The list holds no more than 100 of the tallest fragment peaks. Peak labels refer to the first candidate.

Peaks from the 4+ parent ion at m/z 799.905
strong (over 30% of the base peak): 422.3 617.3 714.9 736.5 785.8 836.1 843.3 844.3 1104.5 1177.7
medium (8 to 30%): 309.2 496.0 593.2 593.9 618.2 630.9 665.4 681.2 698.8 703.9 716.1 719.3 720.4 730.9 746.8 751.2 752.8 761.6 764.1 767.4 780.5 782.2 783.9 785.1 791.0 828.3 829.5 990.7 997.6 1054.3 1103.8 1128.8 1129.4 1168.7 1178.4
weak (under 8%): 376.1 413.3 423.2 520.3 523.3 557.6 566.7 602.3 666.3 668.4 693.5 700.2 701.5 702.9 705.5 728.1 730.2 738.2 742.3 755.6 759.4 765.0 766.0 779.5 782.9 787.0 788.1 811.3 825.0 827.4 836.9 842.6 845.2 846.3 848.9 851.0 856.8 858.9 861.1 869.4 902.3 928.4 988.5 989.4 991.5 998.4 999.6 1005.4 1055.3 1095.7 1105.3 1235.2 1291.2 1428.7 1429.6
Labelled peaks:
y4++: 309.2
y6++: 422.3
y7++: 496.0
y3: 520.3
y4: 617.3
y4 13C: 618.2
b12++: 630.9
b13-H3PO4++: 665.4
b5-H2O: 701.5
b5: 719.3
b14++: 764.1
y13++: 836.1
y6: 843.3
y6 13C: 844.3
b8: 988.5
y7 or b18++: 990.7
y16++: 997.6
y8: 1103.8
b20++: 1104.5
b21-H3PO4++: 1128.8
b21-H2O++: 1168.7
b21++: 1177.7
b14-H3PO4: 1428.7
b14-H3PO4 13C: 1429.6
Sequence: [TMT6plex]-VVGSM[Oxidation]PTAGSAGS[Phospho]VPENLNLFPEPGSK[TMT6plex] - probable; alternatively [TMT6plex]-VVGSM[Oxidation]PTAGS[Phospho]AGSVPENLNLFPEPGSK[TMT6plex] - unlikely
Too few site-determining ions to place the modification firmly.
Modified residues: a TMT 6/10/11-plex tag on the N-terminus, oxidation on M5, phosphorylation on S13 and a TMT 6/10/11-plex tag on K27; Theoretical neutral mass: 3195.5929 Da; Intensity explained: 45%; Bond coverage: 10 of 26; Source protein: Stromal membrane-associated protein 2 (SMAP2, Q8WU79); Residues: 228-254; Organism: Homo sapiens; Order not fixed by the main ion series: V1-M5, P6-A8, G9-A11, S13-V14, P15-N19, P22-E23, G25-K27

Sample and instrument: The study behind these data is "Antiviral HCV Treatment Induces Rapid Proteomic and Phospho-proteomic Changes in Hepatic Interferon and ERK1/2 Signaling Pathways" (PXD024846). The biological source of the sample is Homo sapiens. Experimental condition: material: liver biopsy; clinical group: chronic hepatitis C virus infection; treatment: before and after direct-acting antiviral therapy mixed in TMT plex. The mass spectrometer used for acquisition was Orbitrap Fusion. Expect fragment mass errors of up to 0.5 m/z.